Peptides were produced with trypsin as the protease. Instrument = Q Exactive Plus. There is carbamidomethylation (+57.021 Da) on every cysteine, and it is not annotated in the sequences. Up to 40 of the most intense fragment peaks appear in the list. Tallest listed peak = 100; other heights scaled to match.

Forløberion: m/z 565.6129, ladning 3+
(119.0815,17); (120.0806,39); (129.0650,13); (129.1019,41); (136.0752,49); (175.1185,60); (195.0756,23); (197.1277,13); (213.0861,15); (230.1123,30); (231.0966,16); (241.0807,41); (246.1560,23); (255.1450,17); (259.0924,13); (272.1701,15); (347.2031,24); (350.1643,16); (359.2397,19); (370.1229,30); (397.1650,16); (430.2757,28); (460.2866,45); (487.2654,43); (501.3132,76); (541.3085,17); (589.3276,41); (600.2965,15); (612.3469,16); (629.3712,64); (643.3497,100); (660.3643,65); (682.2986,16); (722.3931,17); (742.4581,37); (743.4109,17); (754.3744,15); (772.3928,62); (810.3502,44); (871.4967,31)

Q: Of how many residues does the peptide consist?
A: The peptide has 15 residues.

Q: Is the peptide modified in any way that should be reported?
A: No, none to report.

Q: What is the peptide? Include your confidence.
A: VCHLGDQLEGVNTPR
Confidence: 0.99
Could also be: n/a

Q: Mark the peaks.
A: {"175.12": "y1", "255.15": "y2-NH3", "272.17": "y2", "397.17": "b3", "487.27": "y4", "643.35": "y6", "682.30": "b6", "754.37": "y7-H2O", "772.39": "y7", "810.35": "b7"}
Another precursor seems to contribute: EEELQAALAR (2+, m/z 565.30): y2 246.16, b2 259.09, y3 359.24, y4 430.28, y5 501.31, y6 629.37, y7 742.46, y8 871.50